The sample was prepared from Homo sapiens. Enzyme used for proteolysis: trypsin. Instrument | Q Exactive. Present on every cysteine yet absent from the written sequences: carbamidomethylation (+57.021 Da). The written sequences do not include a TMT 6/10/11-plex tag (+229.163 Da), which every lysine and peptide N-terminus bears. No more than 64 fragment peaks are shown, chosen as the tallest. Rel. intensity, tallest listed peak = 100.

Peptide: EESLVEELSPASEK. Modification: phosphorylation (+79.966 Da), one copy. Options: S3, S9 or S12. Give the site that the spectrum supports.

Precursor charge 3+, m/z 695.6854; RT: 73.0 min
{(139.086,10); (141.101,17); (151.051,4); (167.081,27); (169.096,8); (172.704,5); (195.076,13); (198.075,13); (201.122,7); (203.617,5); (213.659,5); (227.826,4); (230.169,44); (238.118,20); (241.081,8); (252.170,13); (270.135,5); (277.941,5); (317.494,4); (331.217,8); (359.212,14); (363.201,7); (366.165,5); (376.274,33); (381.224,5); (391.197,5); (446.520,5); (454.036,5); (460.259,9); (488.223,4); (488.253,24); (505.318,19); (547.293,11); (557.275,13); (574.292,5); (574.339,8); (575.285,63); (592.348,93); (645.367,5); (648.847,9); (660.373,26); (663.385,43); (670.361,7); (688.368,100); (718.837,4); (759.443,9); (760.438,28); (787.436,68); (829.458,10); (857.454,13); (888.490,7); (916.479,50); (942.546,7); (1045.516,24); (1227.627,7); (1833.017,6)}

It is S9, and not S12, that fits y3 at 592.348, y4 at 663.385 and y5 at 760.438. b3 at 575.285, b4 at 688.368 and b5 at 787.436 can be matched with the modification on S9, but not with it on S3. Modified at S9: EESLVEELS[+79.9663]PASEK.

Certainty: 99%
Peak labels:
141.101	internal PA-CO
169.096	internal PA
201.122	internal SL
230.169	intact tag
331.217	a1
359.212	b1
376.274	y1
460.259	a2
488.253	b2
505.318	y2
547.293	a3
557.275	b3-H2O
574.339	y3-H2O
575.285	b3
592.348	y3
660.373	a4
663.385	y4
670.361	b4-H2O
688.368	b4
759.443	a5
760.438	y5
787.436	b5
829.458	y6-H3PO4
888.490	a6
916.479	b6
942.546	y7-H3PO4
1045.516	b7
1227.627	b9-H3PO4